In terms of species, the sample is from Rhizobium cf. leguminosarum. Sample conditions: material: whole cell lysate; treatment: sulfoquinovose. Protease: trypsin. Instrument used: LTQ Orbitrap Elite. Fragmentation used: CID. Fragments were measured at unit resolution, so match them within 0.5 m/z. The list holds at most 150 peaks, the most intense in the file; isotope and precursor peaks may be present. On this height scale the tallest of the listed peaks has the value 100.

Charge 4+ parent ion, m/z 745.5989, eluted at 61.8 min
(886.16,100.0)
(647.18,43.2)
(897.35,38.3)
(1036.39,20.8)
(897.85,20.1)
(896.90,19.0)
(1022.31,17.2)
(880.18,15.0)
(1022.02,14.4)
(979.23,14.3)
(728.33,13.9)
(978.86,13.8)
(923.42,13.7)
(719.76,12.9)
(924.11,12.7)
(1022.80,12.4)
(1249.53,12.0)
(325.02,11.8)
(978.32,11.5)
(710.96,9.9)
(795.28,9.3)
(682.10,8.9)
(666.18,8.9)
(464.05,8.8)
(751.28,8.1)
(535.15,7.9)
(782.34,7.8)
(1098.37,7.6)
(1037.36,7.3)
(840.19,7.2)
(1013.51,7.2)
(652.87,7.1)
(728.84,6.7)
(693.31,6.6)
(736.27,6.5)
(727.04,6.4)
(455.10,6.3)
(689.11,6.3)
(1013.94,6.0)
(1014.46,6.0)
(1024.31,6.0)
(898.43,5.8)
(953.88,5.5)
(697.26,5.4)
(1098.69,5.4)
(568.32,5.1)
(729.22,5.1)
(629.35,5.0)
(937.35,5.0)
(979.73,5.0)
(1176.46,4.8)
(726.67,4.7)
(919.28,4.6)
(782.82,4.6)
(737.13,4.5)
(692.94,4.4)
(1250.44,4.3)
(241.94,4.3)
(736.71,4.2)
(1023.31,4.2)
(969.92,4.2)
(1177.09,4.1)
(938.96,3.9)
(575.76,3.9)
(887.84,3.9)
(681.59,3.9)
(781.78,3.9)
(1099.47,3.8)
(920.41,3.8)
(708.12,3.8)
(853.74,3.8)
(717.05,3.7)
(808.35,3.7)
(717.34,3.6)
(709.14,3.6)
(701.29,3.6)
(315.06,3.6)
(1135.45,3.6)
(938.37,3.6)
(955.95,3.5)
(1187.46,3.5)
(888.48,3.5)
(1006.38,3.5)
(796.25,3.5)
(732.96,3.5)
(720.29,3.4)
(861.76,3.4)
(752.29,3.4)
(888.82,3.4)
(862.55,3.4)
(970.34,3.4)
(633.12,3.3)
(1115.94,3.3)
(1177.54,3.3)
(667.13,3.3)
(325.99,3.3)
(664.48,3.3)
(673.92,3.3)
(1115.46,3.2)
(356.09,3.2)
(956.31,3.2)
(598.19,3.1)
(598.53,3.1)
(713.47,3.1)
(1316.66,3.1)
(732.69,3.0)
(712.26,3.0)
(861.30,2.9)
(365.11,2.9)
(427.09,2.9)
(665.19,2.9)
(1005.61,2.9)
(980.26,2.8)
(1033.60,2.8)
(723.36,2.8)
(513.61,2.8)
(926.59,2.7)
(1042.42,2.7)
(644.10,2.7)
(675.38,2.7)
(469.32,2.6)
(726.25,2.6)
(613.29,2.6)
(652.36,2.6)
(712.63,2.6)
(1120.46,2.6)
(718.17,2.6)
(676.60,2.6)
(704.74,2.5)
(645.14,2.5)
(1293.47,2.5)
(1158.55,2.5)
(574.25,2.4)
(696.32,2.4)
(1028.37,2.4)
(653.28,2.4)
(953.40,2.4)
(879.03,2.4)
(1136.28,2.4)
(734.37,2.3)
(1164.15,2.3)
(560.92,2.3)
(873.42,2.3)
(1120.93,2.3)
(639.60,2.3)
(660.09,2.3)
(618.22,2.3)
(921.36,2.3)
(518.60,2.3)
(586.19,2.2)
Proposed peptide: NPIPPTMWSYNDAVQDDKYDPDAAKK (prob. 99%)
Modified residues: none
Elemental formula: C132H195N33O44S
Theoretical neutral mass: 2978.3756 Da
Intensity explained: 23%
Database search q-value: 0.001
Observed mass: 2978.366 Da
Fragment matches: 325.02 [b3], 629.35 [y6], 751.28 [b7], 752.29 [b7 M+1], 886.16 [y23+++], 897.35 [y16++], 923.42 [y24+++], 978.86 [y17++], 1022.31 [y18++], 1187.46 [b10]